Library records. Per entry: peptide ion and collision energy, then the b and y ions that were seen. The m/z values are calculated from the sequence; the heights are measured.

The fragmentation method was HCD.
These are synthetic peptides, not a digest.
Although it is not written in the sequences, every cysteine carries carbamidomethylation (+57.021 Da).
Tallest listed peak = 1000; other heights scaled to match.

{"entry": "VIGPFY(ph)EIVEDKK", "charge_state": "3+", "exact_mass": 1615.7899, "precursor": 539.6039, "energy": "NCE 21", "ions": [[213.160, 140, "b(2)+"], [270.181, 10, "b(3)+"], [275.208, 30, "y(2)+"], [519.277, 20, "y(4)+"], [618.346, 20, "y(5)+"], [674.315, 60, "y(10)++"], [702.826, 1000, "y(11)++"], [759.368, 100, "y(12)++"], [886.375, 20, "b(7)+"]]}

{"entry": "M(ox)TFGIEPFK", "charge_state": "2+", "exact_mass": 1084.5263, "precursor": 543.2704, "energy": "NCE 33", "ions": [[147.113, 370, "y(1)+"], [249.090, 270, "b(2)+"], [294.181, 130, "y(2)+"], [317.184, 20, "y(5)++"], [391.234, 1000, "y(3)+"], [396.159, 60, "b(3)+"], [419.229, 70, "y(7)++"], [453.180, 20, "b(4)+"], [520.277, 190, "y(4)+"], [633.361, 110, "y(5)+"], [690.382, 670, "y(6)+"], [695.307, 20, "b(6)+"], [837.451, 640, "y(7)+"], [938.498, 170, "y(8)+"]]}

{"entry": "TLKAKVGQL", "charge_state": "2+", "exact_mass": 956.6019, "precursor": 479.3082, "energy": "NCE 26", "ions": [[132.102, 40, "y(1)+"], [215.139, 310, "b(2)+"], [260.160, 20, "y(2)+"], [317.182, 20, "y(3)+"], [343.234, 20, "b(3)+"], [372.242, 870, "y(7)++"], [413.761, 90, "b(8)++"], [414.271, 80, "b(4)+"], [416.250, 40, "y(4)+"], [428.784, 160, "y(8)++"], [542.366, 30, "b(5)+"], [544.345, 110, "y(5)+"], [615.382, 580, "y(6)+"], [641.434, 50, "b(6)+"], [698.456, 20, "b(7)+"], [743.477, 1000, "y(7)+"], [826.515, 40, "b(8)+"], [856.561, 10, "y(8)+"]]}

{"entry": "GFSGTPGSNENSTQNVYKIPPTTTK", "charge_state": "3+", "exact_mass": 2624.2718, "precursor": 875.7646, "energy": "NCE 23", "ions": [[205.097, 31, "b(2)+"], [292.129, 31, "b(3)+"], [349.151, 10, "b(4)+"], [450.198, 194, "b(5)+"], [644.361, 204, "y(6)+"], [757.445, 20, "y(7)+"], [805.348, 51, "b(9)+"], [846.452, 10, "y(15)++"], [885.540, 10, "y(8)+"], [910.973, 20, "y(16)++"], [967.995, 41, "y(17)++"], [1011.511, 31, "y(18)++"], [1040.021, 71, "y(19)++"], [1048.604, 20, "y(9)+"], [1088.548, 1000, "y(20)++"], [1139.072, 41, "y(21)++"], [1167.582, 41, "y(22)++"], [1211.098, 31, "y(23)++"]]}

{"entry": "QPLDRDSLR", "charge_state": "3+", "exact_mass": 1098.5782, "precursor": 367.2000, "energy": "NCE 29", "ions": [[175.119, 220, "y(1)+"], [323.685, 720, "y(5)++"], [375.235, 20, "y(3)+"], [381.199, 820, "y(6)++"], [437.741, 1000, "y(7)++"], [454.230, 30, "b(4)+"], [463.241, 70, "b(8)++"], [486.267, 150, "y(8)++"], [646.363, 20, "y(5)+"]]}

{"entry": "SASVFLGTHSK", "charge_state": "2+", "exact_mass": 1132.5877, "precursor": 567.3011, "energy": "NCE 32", "ions": [[147.113, 20, "y(1)+"], [159.076, 300, "b(2)+"], [234.145, 70, "y(2)+"], [246.108, 280, "b(3)+"], [345.177, 70, "b(4)+"], [371.204, 110, "y(3)+"], [395.216, 120, "y(7)++"], [444.751, 40, "y(8)++"], [472.251, 70, "y(4)+"], [488.267, 120, "y(9)++"], [492.245, 30, "b(5)+"], [523.785, 30, "y(10)++"], [529.273, 470, "y(5)+"], [642.357, 440, "y(6)+"], [789.425, 1000, "y(7)+"], [888.494, 160, "y(8)+"], [975.526, 300, "y(9)+"], [1046.563, 10, "y(10)+"]]}

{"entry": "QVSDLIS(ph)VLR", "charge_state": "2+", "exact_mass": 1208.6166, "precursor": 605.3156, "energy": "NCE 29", "ions": [[175.119, 600, "y(1)+"], [228.134, 680, "b(2)+"], [288.203, 470, "y(2)+"], [315.166, 170, "b(3)+"], [554.270, 820, "y(4)+"], [667.354, 660, "y(5)+"], [780.438, 350, "y(6)+"], [895.465, 420, "y(7)+"], [982.497, 1000, "y(8)+"]]}

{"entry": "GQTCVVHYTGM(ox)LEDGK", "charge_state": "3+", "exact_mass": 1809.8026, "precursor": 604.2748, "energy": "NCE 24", "ions": [[147.113, 10, "y(1)+"], [186.087, 410, "b(2)+"], [204.134, 140, "y(2)+"], [287.135, 80, "b(3)+"], [319.161, 40, "y(3)+"], [383.176, 30, "y(7)++"], [448.204, 30, "y(4)+"], [515.232, 40, "y(9)++"], [552.251, 10, "b(10)++"], [561.288, 30, "y(5)+"], [583.761, 110, "y(10)++"], [633.295, 110, "y(11)++"], [682.829, 120, "y(12)++"], [708.323, 30, "y(6)+"], [762.845, 330, "y(13)++"], [765.345, 90, "y(7)+"], [782.361, 60, "b(7)+"], [813.369, 1000, "y(14)++"], [866.392, 60, "y(8)+"], [1029.456, 50, "y(9)+"], [1166.515, 30, "y(10)+"]]}

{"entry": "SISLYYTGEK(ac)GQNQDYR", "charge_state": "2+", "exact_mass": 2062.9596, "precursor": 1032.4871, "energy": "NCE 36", "ions": [[175.119, 210, "y(1)+"], [201.123, 520, "b(2)+"], [288.155, 340, "b(3)+"], [338.182, 1000, "y(2)+"], [401.239, 30, "b(4)+"], [453.209, 90, "y(3)+"], [581.268, 80, "y(4)+"], [695.311, 160, "y(5)+"], [823.369, 70, "y(6)+"], [880.391, 500, "y(7)+"], [1050.496, 390, "y(8)+"], [1179.539, 120, "y(9)+"], [1236.560, 540, "y(10)+"], [1337.608, 540, "y(11)+"], [1500.671, 380, "y(12)+"], [1663.735, 120, "y(13)+"]]}